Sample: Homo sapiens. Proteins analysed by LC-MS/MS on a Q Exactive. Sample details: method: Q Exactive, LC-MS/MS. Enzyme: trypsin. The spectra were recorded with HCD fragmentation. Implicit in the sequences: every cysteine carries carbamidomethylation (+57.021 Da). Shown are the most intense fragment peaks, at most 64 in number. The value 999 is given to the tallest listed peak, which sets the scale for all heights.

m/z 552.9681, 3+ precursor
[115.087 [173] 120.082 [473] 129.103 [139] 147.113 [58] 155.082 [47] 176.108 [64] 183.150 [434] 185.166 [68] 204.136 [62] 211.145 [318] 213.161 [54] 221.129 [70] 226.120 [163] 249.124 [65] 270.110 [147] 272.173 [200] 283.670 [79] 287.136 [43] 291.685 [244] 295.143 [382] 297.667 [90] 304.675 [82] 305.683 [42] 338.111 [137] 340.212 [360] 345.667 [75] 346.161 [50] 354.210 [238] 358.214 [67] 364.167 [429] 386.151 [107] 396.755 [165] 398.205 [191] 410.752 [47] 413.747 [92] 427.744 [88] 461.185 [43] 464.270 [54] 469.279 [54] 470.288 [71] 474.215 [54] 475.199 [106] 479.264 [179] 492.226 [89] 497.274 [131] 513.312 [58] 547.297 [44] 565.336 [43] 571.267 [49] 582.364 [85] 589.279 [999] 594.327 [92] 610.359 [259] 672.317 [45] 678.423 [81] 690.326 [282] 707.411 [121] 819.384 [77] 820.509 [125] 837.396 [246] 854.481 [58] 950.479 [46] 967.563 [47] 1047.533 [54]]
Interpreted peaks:
ion	m/z
y1	147.113
y2	204.136
y3	364.167
y4	492.226
y5	589.279
y5^2+	295.143
y6	690.326
y6^2+	345.667
y7	837.396
y8	950.479
y9	1047.533
b2	155.082
b3	270.110
b4	398.205
b5	497.274
b6	610.359
b6^2+	305.683
b7	707.411
b7^2+	354.210
b8^2+	410.752
b9	967.563
y1-18	129.103
y4-18	474.215
y4-17	475.199
y6-18	672.317
y7-18	819.384
b5-18	479.264
a5	469.279
a6	582.364
precursor-17^3+	547.297
internal IP-28	183.150
internal VI-28	185.166
internal IP	211.145
internal VI	213.161
internal FT-28	221.129
internal PQ	226.120
internal FT	249.124
internal PLF	358.214
internal PQC	386.151
immonium F	120.082
First choice: PGDKVIPLFTPQCGK [0.99]
Chemical formula: C75H121N19O21S; Matched intensity: 72%; Bond coverage: 13 of 14; Observed mass: 1655.882 Da